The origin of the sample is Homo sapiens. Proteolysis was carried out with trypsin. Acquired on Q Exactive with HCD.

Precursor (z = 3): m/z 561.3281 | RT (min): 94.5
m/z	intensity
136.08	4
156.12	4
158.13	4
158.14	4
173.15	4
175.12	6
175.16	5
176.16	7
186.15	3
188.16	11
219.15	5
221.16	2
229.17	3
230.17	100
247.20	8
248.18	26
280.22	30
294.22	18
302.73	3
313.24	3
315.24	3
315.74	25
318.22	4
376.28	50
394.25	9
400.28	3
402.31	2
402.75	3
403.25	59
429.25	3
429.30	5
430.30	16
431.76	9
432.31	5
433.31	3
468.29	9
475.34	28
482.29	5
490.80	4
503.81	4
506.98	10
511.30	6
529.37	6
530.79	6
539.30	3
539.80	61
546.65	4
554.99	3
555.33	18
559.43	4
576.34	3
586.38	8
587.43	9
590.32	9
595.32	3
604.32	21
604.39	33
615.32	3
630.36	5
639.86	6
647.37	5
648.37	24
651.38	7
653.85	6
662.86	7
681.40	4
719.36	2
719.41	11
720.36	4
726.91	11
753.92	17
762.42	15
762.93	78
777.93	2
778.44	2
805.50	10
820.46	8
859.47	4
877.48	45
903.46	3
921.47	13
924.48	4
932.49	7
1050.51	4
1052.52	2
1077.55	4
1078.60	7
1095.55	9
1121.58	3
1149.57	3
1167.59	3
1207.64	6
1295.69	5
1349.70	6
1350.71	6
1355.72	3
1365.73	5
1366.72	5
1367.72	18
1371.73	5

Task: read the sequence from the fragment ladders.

The precursor appears at m/z 561.3281 with charge 3+; its neutral mass is 1680.962 Da.

y series read C-terminus first; origin at water plus a proton (19.018):
y1 376.28: +357.26 = K(+229.16)
y2 475.34: +99.06 = V
y3 604.39: +129.05 = E
y4 719.41: +115.02 = D
y5 820.46: +101.05 = T
y6 877.48: +57.02 = G
y 1095.55: +218.07 = perhaps A + M(+15.99), or M + S (order unknown)
Spacing between the final y ion and MH+: 586.42 = K(+229.16) with the terminal +229.16

We read the b series from the N-terminus, starting from a proton (1.007):
b1 587.43: +586.42 = K(+229.16) with the terminal +229.16
b 805.50: +218.07 = perhaps A + M(+15.99), or M + S (order unknown)
b 1078.60: +273.10 = perhaps C(+57.02) + L/I, or S + W (order unknown)
b 1207.64: +129.04 = E
Spacing between the final b ion and MH+ minus water: 456.32 = perhaps K(+229.16) + V (order unknown)

Together the steps give [TMT6plex]-K[TMT6plex]<218.07>GTDEVK[TMT6plex], with each open stretch written as its mass.

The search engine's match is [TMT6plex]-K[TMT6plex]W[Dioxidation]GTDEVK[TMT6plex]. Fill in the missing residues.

W[Dioxidation] accounts for the 218.07 gap (calc. 218.069).
Total: 1680.966 Da calculated, 1680.962 Da from the precursor.

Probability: 0.90
Annotated peaks:
230.17 whole tag
294.22 b1++
376.28 y1
394.25 b2-H2O++
403.25 b2++
431.76 b3++
475.34 y2
482.29 b4++
530.79 b5-H2O++
539.80 b5++
555.33 parent-H2O+++
559.43 a1
586.38 y3-H2O
587.43 b1
595.32 b6-H2O++
604.32 b6++
604.39 y3
653.85 b7++
719.41 y4
805.50 b2
820.46 y5
859.47 y6-H2O
877.48 y6
1077.55 y7-H2O
1078.60 b5
1095.55 y7
1207.64 b6